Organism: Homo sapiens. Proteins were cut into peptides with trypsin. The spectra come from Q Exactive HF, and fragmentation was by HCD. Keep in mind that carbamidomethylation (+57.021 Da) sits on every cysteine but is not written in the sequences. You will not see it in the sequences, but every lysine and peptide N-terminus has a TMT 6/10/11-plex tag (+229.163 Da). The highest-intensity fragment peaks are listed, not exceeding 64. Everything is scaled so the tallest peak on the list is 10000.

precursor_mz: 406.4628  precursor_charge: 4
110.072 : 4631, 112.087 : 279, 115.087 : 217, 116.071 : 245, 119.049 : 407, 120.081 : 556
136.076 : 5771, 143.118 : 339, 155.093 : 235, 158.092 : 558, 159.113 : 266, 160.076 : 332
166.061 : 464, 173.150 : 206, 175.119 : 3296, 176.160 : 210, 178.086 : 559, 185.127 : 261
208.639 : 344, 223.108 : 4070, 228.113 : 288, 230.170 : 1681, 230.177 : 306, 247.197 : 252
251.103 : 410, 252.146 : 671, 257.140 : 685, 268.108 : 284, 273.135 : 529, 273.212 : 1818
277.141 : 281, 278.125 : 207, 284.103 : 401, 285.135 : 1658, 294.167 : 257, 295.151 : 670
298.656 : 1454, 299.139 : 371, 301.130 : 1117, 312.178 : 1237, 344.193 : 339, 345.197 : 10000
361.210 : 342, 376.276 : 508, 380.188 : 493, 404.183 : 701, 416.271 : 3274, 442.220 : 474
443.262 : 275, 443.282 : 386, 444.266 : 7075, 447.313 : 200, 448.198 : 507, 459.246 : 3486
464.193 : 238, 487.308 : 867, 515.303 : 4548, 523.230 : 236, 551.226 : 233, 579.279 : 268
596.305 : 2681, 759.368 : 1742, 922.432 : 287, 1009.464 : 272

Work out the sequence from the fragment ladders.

Converting the precursor at m/z 406.4628 (4+) to neutral mass gives 1621.822 Da.

y ions in order from the C-terminus, measured from water plus a proton (19.018):
y1 175.119: +156.101 = R
y2 312.178: +137.059 = H
y3 459.246: +147.068 = F
y4 596.305: +137.059 = H
y5 759.368: +163.063 = Y
y6 922.432: +163.064 = Y
y7 1009.464: +87.032 = S
From the last y ion up to MH+: 613.37 = residues left unassigned

b series, reading in from the N-terminus, initial value a proton (1.007):
b1 345.197: +344.190 = D with the terminal +229.16
b2 444.266: +99.069 = V
b3 515.303: +71.037 = A

Joining the ladders at b 515.303 and y 1009.464: 99.07 = V

The peptide comes out as DVAVSYYHFHR, calculated mass 1621.820 Da.

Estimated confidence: 99%
Peaks accounted for: {"b1": 345.197, "b2": 444.266, "immonium Y": 136.076, "immonium H": 110.072, "b3": 515.303, "internal SY-CO": 223.108, "y3": 459.246, "y1": 175.119, "a2": 416.271, "y4": 596.305, "y5": 759.368, "intact tag": 230.170, "internal HF": 285.135, "y4^2+": 298.656, "y2": 312.178, "internal YH": 301.130, "a3": 487.308, "internal HF-CO": 257.140, "y2-NH3": 295.151, "y1-NH3": 158.092, "immonium F": 120.081, "internal YH-CO": 273.135, "internal YHF": 448.198, "y5^2+": 380.188, "y3-NH3": 442.220, "internal SY": 251.103, "y6": 922.432, "immonium R-NH3": 112.087, "y7": 1009.464, "y4-NH3": 579.279, "y2-H2O": 294.167, "internal YYH": 464.193, "internal SYYH": 551.226}